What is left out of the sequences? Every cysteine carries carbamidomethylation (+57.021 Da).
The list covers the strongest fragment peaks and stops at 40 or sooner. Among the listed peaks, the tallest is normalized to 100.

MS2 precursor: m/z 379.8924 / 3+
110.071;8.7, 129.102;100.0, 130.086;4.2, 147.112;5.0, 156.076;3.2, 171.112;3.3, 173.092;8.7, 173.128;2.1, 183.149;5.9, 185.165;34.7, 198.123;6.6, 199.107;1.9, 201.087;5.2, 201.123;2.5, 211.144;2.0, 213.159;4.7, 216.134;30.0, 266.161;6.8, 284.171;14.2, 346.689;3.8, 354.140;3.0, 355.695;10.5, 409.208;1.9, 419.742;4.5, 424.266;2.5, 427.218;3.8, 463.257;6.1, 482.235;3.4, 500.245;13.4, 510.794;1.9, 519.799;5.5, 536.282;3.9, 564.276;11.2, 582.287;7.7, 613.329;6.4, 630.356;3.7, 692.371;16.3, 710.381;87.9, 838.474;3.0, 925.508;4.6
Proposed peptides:
* VISKPISEHK (99%)
Elemental formula: C51H88N14O15
Mass error: +0.0 ppm
Backbone bonds with an ion: 8 of 9
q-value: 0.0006
From protein: NAD-dependent malic enzyme, mitochondrial (ME2, P23368)
Position in protein: 297-306
Precursor neutral mass: 1136.655 Da
Peak annotations:
147.112: y(1)
284.171: y(2)
500.245: y(4)
613.329: y(5)
710.381: y(6)
355.695: y(6)++
838.474: y(7)
419.742: y(7)++
925.508: y(8)
463.257: y(8)++
519.799: y(9)++
213.159: b(2)
129.102: y(1)-H2O
130.086: y(1)-NH3
266.161: y(2)-H2O
482.235: y(4)-H2O
692.371: y(6)-H2O
346.689: y(6)-H2O++
510.794: y(9)-H2O++
185.165: a(2)
173.128: internal IS-CO
183.149: internal PI-CO
198.123: internal SK-H2O
201.123: internal IS
211.144: internal PI
216.134: internal SK
354.140: internal SEH
427.218: internal PISE
564.276: internal PISEH
110.071: H immonium

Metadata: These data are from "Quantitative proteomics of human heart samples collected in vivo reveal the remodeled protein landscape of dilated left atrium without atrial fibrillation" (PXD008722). The origin of the sample is Homo sapiens. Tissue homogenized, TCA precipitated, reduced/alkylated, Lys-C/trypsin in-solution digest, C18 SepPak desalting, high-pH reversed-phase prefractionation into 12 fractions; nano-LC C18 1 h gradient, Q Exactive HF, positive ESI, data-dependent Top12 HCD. Sample details: material: right atrium biopsy; clinical group: mitral valve regurgitation; fraction: 8. Enzyme used for proteolysis: trypsin. Fragmentation was carried out by HCD.